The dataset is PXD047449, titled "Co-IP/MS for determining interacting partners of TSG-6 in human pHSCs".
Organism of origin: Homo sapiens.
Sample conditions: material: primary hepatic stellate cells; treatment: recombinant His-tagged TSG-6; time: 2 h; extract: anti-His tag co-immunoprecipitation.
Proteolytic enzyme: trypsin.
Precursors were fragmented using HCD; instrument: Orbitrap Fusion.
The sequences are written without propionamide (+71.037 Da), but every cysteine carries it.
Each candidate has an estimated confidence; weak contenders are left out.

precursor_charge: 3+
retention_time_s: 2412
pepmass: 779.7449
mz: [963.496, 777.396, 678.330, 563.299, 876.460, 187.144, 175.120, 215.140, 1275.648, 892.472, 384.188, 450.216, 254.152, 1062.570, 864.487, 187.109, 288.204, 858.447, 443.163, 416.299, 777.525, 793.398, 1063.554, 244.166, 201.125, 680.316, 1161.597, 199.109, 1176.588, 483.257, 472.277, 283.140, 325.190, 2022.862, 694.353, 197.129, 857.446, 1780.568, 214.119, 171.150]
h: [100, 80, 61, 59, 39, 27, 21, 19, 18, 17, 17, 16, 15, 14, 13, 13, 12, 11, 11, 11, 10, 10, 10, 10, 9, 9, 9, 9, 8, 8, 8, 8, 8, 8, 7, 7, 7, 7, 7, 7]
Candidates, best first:
1. LTGM(ox)AFRVPTANVSVVDLTCR | 99%
Formula: C100H169N29O31S2 | Calculated mass: 2336.1981 Da | Error: +6.3 ppm | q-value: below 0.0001 | Protein match: Glyceraldehyde-3-phosphate dehydrogenase (GAPDH, P04406) | Location: 228-248 | Protein's organism: Homo sapiens | Measured neutral mass: 2336.213 Da
What each peak is:
y8 963.496
y6 777.396
y5 678.330
y4 563.299
y7 876.460
a2 187.144
y1 175.120
b2 215.140
b12 1275.648
b8 892.472
internal PTAN 384.188
y3 450.216
b3-H2O 254.152
y9 1062.570
internal VS 187.109
y7-H2O 858.447
b7 793.398
a3 244.166
b11 1161.597
internal PT 199.109
y10 1176.588
internal PTANV 483.257
b2-H2O 197.129
internal NV 214.119